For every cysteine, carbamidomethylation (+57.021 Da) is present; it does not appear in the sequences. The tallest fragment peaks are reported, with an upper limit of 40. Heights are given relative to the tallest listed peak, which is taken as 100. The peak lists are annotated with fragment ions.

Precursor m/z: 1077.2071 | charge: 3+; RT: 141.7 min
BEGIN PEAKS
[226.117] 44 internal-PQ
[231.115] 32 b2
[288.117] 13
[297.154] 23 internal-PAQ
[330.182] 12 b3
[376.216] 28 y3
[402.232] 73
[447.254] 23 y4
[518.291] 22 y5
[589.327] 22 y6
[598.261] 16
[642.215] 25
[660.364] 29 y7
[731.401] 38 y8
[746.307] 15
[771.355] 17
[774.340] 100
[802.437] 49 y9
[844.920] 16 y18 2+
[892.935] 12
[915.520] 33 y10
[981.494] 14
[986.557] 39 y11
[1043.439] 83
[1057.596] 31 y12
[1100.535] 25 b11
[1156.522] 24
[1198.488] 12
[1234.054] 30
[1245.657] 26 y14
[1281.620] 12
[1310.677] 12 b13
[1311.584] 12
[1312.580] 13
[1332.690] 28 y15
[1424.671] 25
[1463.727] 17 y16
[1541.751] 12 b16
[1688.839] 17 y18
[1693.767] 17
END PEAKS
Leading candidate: MVVPAQTTQGSPIGSSPQMSGMAALAAAAAATQK [near certain, 99%]
Formula: C135H229N39O46S3
Error: +1.7 ppm
Intensity explained: 53%
Backbone bonds with an ion: 18 of 33
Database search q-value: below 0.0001
Measured neutral mass: 3228.599 Da
Order taken from the database: M1-V2, P4-S11, P12-I13, G14-S16, P17-Q18, G21-M22, T32-K34

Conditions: Taxonomy: Sparus aurata. Sample details: material: skin mucus; treatment: hypoxia. Enzymatic digestion was performed using trypsin. The measurements were made on Q Exactive.